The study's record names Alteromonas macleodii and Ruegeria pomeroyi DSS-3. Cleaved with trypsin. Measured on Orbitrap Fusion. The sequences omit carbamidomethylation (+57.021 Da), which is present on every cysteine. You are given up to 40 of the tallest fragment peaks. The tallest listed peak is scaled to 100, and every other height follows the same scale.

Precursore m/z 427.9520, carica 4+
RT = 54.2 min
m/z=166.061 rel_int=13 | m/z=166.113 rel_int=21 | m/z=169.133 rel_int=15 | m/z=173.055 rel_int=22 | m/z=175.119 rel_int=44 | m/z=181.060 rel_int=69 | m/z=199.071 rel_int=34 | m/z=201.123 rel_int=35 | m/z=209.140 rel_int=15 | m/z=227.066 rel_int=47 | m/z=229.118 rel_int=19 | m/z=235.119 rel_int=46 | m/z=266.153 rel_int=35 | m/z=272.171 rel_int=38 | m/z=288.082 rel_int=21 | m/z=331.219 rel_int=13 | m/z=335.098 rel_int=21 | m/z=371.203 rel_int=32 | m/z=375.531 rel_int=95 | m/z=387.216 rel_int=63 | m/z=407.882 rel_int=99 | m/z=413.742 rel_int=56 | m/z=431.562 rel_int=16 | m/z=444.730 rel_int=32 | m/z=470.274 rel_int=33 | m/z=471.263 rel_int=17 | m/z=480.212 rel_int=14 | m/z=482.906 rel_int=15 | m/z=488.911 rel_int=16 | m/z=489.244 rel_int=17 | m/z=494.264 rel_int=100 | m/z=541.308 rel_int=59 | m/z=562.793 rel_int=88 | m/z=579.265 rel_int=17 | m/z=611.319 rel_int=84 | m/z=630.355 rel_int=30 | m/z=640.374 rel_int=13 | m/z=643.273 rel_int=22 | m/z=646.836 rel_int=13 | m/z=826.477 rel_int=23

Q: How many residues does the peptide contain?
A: 15 residues in total.

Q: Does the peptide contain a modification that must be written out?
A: Nope.

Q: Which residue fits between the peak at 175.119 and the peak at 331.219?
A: The step is 156.100; arginine (R) has residue mass 156.101 and matches it.

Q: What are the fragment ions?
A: 175.119 (y1), 331.219 (y2), 166.113 (y2++), 266.153 (y4++), 387.216 (y6++), 444.730 (y7++), 494.264 (y8++), 562.793 (y9++), 375.531 (y9+++), 611.319 (y10++), 407.882 (y10+++), 646.836 (y11++), 431.562 (y11+++), 488.911 (y13+++), 227.066 (b2-H2O), 173.055 (int(DG)), 201.123 (int(DL-CO)), 229.118 (int(DL)), 235.119 (int(PH)), 288.082 (int(DGD)), 489.244 (y13+++ M+1)

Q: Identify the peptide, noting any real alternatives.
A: EDGDAPHVDLEAERR
Confidence: 0.99
Could also be: n/a

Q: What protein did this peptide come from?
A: Phosphoribosylformylglycinamidine synthase subunit PurL (purL, Q5LS98, Ruegeria pomeroyi), residues 590 to 604.

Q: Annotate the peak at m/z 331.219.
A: m/z 331.219 is assigned as y2, that is, the last 2 residues (RR), charge 1+.

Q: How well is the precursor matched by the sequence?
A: Calculation gives m/z 427.9526, hence an error of -1.4 ppm.

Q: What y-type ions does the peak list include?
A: y1, y2, y4, y6, y7, y8, y9, y10, y11 and y13.